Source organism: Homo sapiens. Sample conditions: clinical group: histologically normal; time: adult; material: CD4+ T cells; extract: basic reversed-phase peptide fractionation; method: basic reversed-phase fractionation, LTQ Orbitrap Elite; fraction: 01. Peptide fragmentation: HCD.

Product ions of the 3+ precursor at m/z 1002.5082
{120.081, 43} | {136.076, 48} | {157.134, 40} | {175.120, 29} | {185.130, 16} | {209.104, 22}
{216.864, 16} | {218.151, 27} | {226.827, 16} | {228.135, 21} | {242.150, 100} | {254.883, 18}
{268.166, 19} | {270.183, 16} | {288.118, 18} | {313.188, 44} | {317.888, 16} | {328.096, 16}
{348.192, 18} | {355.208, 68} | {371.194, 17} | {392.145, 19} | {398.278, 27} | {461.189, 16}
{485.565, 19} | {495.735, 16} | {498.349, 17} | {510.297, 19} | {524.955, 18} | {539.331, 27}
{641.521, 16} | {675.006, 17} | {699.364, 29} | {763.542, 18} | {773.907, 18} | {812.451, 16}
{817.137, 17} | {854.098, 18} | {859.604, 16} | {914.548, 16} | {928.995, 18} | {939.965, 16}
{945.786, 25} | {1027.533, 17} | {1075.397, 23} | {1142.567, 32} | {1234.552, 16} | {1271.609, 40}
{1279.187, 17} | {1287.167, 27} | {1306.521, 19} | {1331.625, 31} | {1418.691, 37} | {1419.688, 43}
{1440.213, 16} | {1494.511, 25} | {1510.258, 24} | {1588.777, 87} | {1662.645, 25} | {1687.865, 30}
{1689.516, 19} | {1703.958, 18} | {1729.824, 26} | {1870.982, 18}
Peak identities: 218.151 y2+ | 355.208 y3+ | 539.331 y5+ | 699.364 y6+ | 812.451 y7+ | 1027.533 y9+ | 1142.567 y10+ | 1271.609 y11+ | 1418.691 y12+ | 1588.777 y14+ | 1687.865 y15+ | 185.130 b2+ | 242.150 b3+ | 313.188 b4+ | 157.134 a2+ | 209.104 internal HA | 228.135 internal NL | 270.183 internal LVG | 288.118 internal EAS | 348.192 internal AYL | 371.194 internal LQE | 392.145 internal FED | 120.081 Imm-F | 136.076 Imm-Y | 1419.688 y12+ M+1
Peptide matches:
1. AIGALQEASEAYLVGLFEDTNLC[+57.0215]AIHAK as its M+1 isotope [probable, 90%]
Calculated monoisotopic mass: 3003.5012 Da | Backbone bonds with an ion: 14 of 27 | Taxon: Homo sapiens | Observed mass: 3004.503 Da (M+1 peak) | Order not fixed by the main ion series: A1-I2, L5-L13, G15-L16, T20-N21, A24-I25, A27-K28